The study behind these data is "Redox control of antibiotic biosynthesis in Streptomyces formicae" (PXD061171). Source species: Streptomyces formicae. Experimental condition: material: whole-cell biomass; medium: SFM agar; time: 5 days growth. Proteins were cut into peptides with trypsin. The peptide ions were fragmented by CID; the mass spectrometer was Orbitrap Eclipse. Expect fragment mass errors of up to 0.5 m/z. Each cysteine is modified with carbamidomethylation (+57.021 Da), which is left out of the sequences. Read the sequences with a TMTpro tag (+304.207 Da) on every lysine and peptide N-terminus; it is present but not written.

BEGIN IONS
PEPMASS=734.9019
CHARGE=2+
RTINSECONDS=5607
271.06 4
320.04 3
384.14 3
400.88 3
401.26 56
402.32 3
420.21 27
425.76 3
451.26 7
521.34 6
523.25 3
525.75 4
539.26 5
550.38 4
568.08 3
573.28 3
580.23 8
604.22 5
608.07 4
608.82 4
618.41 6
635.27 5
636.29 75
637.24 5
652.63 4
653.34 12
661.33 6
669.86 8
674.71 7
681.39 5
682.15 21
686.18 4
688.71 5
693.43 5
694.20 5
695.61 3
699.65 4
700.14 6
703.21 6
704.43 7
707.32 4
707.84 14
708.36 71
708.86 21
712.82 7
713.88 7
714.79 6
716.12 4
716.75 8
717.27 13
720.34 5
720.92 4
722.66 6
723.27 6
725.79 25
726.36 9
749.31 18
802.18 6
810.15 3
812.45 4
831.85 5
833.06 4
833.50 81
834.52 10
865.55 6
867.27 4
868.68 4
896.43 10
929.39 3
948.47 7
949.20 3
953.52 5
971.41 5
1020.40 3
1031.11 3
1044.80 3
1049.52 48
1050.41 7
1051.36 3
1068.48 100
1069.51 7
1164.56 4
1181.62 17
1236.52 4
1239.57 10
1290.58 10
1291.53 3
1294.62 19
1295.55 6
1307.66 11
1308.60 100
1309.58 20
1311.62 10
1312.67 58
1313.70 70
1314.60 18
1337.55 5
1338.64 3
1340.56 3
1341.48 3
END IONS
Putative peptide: DTDLFGDLLR - secure
Elemental formula: C59[13C]7H106N14[15N]2O21
Theoretical neutral mass: 1467.7894 Da
Share of listed intensity explained: 41%
Cleavages seen: 9 of 9
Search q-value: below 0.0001
Source protein: Asparagine--tRNA ligase related protein (KY5_0488c, A0A291Q1Z2)
Location: 170-179
Order not shown by the fragments: none
Marked peaks: 401.26 y_3 | 573.28 y_5 | 720.34 y_6 | 833.50 y_7 | 948.47 y_8 | 1049.52 y_9 | 420.21 b_1 | 521.34 b_2 | 636.29 b_3 | 749.31 b_4 | 896.43 b_5 | 953.52 b_6 | 1068.48 b_7 | 1181.62 b_8 | 1294.62 b_9 | 725.79 prec-H2O^2 | 402.32 y_3 M+1 | 637.24 b_3 M+1 | 834.52 y_7 M+1 | 1069.51 b_7 M+1 | 1295.55 b_9 M+1